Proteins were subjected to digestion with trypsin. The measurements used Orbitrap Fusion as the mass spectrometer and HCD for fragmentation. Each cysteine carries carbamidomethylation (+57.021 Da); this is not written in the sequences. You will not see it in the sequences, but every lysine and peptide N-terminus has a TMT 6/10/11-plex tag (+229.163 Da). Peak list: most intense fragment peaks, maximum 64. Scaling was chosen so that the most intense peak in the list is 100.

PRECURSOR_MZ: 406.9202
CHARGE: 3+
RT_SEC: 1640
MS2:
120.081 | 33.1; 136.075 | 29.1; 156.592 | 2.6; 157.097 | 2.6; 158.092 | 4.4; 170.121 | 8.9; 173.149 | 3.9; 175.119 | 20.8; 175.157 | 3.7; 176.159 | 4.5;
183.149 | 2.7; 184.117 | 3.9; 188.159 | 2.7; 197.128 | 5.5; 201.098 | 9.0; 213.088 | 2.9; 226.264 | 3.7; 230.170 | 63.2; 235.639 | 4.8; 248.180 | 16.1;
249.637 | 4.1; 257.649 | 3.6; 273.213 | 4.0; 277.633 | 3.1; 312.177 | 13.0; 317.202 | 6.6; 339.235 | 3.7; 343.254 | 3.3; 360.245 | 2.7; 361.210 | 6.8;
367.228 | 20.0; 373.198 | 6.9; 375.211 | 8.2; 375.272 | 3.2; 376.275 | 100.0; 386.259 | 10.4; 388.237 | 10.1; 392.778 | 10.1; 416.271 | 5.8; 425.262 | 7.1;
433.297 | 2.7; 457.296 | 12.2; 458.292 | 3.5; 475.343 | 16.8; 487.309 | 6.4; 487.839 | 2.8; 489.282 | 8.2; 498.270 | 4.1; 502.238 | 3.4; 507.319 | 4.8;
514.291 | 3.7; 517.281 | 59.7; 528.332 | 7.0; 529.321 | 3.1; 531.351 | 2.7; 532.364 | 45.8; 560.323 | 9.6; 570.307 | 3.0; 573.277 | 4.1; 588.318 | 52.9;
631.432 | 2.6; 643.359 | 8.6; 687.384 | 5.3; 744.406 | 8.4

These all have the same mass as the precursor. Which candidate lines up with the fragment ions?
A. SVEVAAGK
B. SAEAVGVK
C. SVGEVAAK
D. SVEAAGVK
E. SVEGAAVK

B

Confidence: firm
Ion assignments: {"y1": 376.28, "tag ion": 230.17, "b3": 517.28, "b4": 588.32, "y3": 532.36, "y2": 475.34, "b2": 388.24, "a4": 560.32, "b6": 744.41, "a3": 489.28, "b1": 317.20, "b5": 687.38, "b4-H2O": 570.31, "a2": 360.25, "y4": 631.43, "int VG": 157.10}